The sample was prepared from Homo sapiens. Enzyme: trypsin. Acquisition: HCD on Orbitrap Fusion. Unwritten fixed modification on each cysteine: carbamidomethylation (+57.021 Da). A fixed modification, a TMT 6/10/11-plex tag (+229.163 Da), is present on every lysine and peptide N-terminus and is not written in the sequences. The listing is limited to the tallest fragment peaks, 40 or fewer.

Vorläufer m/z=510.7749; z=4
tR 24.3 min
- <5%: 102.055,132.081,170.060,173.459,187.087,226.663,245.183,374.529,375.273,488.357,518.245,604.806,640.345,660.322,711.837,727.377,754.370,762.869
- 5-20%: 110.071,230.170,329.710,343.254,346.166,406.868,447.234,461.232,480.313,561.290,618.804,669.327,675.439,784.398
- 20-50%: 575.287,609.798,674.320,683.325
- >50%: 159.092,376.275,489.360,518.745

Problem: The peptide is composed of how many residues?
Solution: It contains 13 residues.

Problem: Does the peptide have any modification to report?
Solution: No reportable modification.

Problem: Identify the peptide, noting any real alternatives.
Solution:
1. LHCSGHDLSEWLK (99%)

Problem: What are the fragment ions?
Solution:
376.275  y1 +K
489.360  y2 +L
245.183  y2^2
675.439  y3 +W
343.254  b1 +L
480.313  b2 +H
640.345  b3 +C
727.377  b4 +S
784.398  b5 +G
461.232  b6^2 +H
518.745  b7^2 +D
346.166  b7^3
575.287  b8^2 +L
618.804  b9^2 +S
683.325  b10^2 +E
329.710  y3-17^2
609.798  b9-18^2
674.320  b10-18^2
102.055  immonium E
110.071  immonium H
159.092  immonium W
230.170  tag ion

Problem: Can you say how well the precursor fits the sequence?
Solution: The deviation from the calculated m/z of 510.7739 is +2.0 ppm.

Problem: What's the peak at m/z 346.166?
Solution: m/z 346.166 is due to b7^3, that is, the first 7 residues (LHCSGHD), charge 3+.

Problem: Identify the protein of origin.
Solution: Sperm acrosome-associated protein 5 (SPACA5, Q96QH8), residues 133 to 145.

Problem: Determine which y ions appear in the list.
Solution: y1, y2 and y3.